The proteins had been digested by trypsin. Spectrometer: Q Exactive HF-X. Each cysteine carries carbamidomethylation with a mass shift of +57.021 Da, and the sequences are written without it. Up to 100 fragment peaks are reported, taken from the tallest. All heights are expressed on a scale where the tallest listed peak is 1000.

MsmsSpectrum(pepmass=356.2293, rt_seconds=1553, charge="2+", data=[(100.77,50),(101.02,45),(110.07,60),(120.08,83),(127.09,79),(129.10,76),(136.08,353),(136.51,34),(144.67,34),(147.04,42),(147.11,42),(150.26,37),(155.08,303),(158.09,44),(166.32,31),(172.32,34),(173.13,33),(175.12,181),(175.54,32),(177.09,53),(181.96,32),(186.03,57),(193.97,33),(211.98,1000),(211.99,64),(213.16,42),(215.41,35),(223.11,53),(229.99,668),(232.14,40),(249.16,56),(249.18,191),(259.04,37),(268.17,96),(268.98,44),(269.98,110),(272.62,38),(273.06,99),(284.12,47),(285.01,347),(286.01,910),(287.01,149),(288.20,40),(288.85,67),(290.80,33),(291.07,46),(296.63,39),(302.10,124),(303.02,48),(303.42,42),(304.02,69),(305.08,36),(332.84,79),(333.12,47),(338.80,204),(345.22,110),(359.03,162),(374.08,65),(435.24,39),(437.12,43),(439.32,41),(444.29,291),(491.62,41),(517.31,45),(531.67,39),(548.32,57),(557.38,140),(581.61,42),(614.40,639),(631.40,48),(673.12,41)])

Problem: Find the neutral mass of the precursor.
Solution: That works out to 710.444 Da: (m/z − 1.00728) × 2.

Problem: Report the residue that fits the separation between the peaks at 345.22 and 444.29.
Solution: A gap of 99.07 fits valine (V), residue mass 99.07.

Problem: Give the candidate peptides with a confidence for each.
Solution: PGIVIGR (secure, 99%)

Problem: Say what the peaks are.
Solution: 127.09 [a2] | 155.08 [b2] | 158.09 [y1-NH3] | 175.12 [y1] | 232.14 [y2] | 268.17 [b3] | 345.22 [y3] | 444.29 [y4] | 557.38 [y5] | 614.40 [y6]

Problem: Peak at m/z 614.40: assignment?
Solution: The signal at m/z 614.40 corresponds to y6, namely the last 6 residues (GIVIGR), charge 1+.